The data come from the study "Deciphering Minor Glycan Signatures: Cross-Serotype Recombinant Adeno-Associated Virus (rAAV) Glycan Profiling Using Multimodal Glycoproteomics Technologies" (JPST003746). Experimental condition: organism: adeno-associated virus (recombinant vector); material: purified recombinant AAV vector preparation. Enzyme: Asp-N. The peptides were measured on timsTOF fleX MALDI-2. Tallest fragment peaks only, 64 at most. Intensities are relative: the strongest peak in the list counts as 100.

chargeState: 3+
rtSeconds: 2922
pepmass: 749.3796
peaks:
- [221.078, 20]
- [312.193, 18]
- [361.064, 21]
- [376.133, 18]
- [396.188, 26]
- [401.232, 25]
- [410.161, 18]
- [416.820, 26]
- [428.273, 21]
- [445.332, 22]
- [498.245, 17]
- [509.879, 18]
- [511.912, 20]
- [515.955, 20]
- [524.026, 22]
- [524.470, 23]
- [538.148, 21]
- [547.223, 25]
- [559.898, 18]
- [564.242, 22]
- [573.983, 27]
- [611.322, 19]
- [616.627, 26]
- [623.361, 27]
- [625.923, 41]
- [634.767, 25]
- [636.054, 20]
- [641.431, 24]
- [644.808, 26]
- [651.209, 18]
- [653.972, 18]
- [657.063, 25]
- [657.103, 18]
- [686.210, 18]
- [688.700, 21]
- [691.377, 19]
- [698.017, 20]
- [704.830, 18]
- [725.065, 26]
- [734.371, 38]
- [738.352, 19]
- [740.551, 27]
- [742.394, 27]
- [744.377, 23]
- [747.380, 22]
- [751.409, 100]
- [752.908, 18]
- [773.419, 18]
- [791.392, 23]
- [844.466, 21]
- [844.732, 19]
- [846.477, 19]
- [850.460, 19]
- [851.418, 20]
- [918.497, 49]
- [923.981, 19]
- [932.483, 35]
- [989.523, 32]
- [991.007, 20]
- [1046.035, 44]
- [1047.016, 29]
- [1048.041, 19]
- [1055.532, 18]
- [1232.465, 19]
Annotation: b13^2 at 751.409; b18^2 at 1046.035; y4 at 547.223; b15^2 at 850.460; b7 at 773.419
Assignment: DRVITTSTRTWALPTYNNH (about even)
Measured neutral mass: 2245.117 Da